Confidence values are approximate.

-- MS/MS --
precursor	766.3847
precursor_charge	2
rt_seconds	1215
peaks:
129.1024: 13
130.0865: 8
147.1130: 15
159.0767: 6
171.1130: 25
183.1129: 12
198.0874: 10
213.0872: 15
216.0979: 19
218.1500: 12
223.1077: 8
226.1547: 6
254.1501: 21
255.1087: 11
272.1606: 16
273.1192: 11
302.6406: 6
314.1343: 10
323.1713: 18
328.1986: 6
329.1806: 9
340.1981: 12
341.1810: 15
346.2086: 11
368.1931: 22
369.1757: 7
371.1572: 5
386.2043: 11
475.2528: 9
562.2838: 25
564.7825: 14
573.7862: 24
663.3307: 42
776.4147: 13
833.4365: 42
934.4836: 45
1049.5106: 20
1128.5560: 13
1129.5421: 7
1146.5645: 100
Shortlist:
- LGTNPDTGLTSEQAK - 99%
Molecular formula: C63H106N18O26
Theoretical neutral mass: 1530.7526 Da
Precursor error: +1.5 ppm
Matched intensity: 89%
Cleavages seen: 13 of 14
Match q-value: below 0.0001
Source protein: Sodium/potassium-transporting ATPase subunit alpha (EmuJ_000342600, A0A068Y2K7)
Neutral mass: 1530.755 Da
Ions assigned: 129.1024 [y1-H2O]; 130.0865 [y1-NH3]; 147.1130 [y1]; 159.0767 [int. GT]; 171.1130 [b2]; 198.0874 [int. TN-H2O]; 213.0872 [int. PD]; 216.0979 [int. TN]; 218.1500 [y2]; 254.1501 [b3-H2O]; 255.1087 [int. GTN-H2O]; 272.1606 [b3]; 273.1192 [int. GTN]; 314.1343 [int. PDT]; 328.1986 [y3-H2O]; 329.1806 [y3-NH3]; 346.2086 [y3]; 368.1931 [b4-H2O]; 369.1757 [b4-NH3]; 371.1572 [int. PDTG]; 386.2043 [b4]; 475.2528 [y4]; 562.2838 [y5]; 564.7825 [y11-H2O 2+]; 573.7862 [y11 2+]; 663.3307 [y6]; 776.4147 [y7]; 833.4365 [y8]; 934.4836 [y9]; 1049.5106 [y10]; 1128.5560 [y11-H2O]; 1129.5421 [y11-NH3]; 1146.5645 [y11]

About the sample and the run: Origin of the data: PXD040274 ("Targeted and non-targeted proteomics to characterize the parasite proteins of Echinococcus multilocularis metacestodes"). The sample originates from Echinococcus multilocularis. Sample conditions: material: metacestode vesicle tissue; method: nanoLC C18, Q Exactive, data-dependent label-free. Peptides were produced with trypsin as the protease. The method of fragmentation was HCD.